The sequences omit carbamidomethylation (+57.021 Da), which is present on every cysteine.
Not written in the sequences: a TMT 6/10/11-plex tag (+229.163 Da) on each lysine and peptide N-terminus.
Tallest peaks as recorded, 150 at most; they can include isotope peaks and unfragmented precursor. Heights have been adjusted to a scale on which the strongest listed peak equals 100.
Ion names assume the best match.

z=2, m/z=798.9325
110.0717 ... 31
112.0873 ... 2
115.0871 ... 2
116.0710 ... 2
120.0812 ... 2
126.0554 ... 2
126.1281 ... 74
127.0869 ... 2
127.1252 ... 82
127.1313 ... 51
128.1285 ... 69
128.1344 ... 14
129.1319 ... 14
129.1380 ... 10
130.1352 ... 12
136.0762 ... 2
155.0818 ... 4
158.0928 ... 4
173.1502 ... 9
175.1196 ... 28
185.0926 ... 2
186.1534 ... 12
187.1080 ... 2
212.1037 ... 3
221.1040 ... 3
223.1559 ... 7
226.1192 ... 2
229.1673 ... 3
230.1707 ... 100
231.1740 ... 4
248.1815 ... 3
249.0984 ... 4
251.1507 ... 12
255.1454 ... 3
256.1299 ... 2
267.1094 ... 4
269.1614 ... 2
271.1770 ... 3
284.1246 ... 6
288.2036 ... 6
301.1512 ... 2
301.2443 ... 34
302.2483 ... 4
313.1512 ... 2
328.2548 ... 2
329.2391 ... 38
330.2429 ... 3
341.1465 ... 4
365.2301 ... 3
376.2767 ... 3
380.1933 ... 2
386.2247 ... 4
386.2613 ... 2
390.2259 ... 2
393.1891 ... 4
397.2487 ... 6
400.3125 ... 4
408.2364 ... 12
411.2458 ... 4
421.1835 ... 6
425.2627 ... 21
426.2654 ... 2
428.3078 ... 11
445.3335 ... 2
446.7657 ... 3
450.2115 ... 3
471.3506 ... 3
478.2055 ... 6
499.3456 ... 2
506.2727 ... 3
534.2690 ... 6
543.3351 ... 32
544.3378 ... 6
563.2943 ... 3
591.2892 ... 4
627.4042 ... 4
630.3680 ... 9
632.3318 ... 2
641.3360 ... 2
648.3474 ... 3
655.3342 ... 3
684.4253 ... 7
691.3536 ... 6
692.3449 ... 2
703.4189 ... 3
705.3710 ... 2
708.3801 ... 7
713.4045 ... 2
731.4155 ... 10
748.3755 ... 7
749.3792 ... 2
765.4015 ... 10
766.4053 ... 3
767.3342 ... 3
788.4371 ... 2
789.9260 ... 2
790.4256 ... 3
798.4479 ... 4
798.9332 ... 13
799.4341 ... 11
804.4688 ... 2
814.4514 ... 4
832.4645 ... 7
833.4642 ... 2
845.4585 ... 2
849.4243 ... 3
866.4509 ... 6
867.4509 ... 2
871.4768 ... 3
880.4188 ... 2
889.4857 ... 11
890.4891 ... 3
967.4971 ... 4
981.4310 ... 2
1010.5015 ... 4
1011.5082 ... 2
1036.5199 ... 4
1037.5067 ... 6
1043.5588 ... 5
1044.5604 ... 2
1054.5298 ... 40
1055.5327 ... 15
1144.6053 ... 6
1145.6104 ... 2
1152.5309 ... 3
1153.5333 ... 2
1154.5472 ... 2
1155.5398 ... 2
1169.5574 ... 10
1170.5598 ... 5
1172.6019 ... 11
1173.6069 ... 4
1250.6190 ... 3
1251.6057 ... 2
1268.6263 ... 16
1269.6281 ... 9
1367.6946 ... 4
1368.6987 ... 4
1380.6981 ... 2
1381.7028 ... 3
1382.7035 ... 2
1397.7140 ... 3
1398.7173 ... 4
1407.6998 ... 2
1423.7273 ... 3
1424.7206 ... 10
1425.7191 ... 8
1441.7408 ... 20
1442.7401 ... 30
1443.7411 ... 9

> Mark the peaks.
| m/z | ion |
|---|---|
| 175.1196 | y1+ |
| 288.2036 | y2+ |
| 425.2627 | y3+ |
| 708.3801 | y6+ |
| 765.4015 | y7+ |
| 866.4509 | y8+ |
| 967.4971 | y9+ |
| 1054.5298 | y10+ |
| 1169.5574 | y11+ |
| 1268.6263 | y12+ |
| 329.2391 | b1+ |
| 428.3078 | b2+ |
| 543.3351 | b3+ |
| 630.3680 | b4+ |
| 731.4155 | b5+ |
| 832.4645 | b6+ |
| 889.4857 | b7+ |
| 1043.5588 | b9+ |
| 1172.6019 | b10+ |
| 655.3342 | b11++ |
| 158.0928 | y1-NH3+ |
| 271.1770 | y2-NH3+ |
| 408.2364 | y3-NH3+ |
| 691.3536 | y6-NH3+ |
| 748.3755 | y7-NH3+ |
| 849.4243 | y8-NH3+ |
| 1036.5199 | y10-H2O+ |
| 1037.5067 | y10-NH3+ |
| 1152.5309 | y11-NH3+ |
| 1250.6190 | y12-H2O+ |
| 1251.6057 | y12-NH3+ |
| 713.4045 | b5-H2O+ |
| 814.4514 | b6-H2O+ |
| 871.4768 | b7-H2O+ |
| 301.2443 | a1+ |
| 400.3125 | a2+ |
| 703.4189 | a5+ |
| 804.4688 | a6+ |
| 1144.6053 | a10+ |
| 789.9260 | p-H2O++ |
| 790.4256 | p-NH3++ |
| 798.9332 | p++ |
| 127.0869 | int. GP-CO |
| 155.0818 | int. GP |
| 212.1037 | int. GPG |
| 223.1559 | int. HL-CO |
| 249.0984 | int. EH-H2O |
| 251.1507 | int. HL |
| 256.1299 | int. TGP |
| 267.1094 | int. EH |
| 284.1246 | int. PGE |
| 313.1512 | int. TGPG |
| 341.1465 | int. GPGE |
| 380.1933 | int. EHL |
| 421.1835 | int. PGEH |
| 534.2690 | int. PGEHL |
| 110.0717 | imm H |
| 112.0873 | imm R-NH3 |
| 230.1707 | intact tag |
| 126.1281 | reporter ion |
| 127.1252 | reporter ion |
| 127.1313 | reporter ion |
| 128.1285 | reporter ion |
| 128.1344 | reporter ion |
| 129.1319 | reporter ion |
| 129.1380 | reporter ion |
| 130.1352 | reporter ion |
| 231.1740 | intact tag 13C |
| 302.2483 | a1+ 13C |
| 330.2429 | b1+ 13C |
| 426.2654 | y3+ 13C |
| 544.3378 | b3+ 13C |
| 749.3792 | y7-NH3+ 13C |
| 766.4053 | y7+ 13C |
| 799.4341 | p++ 13C |
| 833.4642 | b6+ 13C |
| 867.4509 | y8+ 13C |
| 890.4891 | b7+ 13C |
| 1044.5604 | b9+ 13C |
| 1055.5327 | y10+ 13C |
| 1145.6104 | a10+ 13C |
| 1153.5333 | y11-NH3+ 13C |
| 1154.5472 | y11-NH3+ 13C2 |
| 1155.5398 | y11-NH3+ 13C3 |
| 1170.5598 | y11+ 13C |
| 1173.6069 | b10+ 13C |
| 1269.6281 | y12+ 13C |

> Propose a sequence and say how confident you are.
  VVN(+0.98)STTGPGEHLR	near certain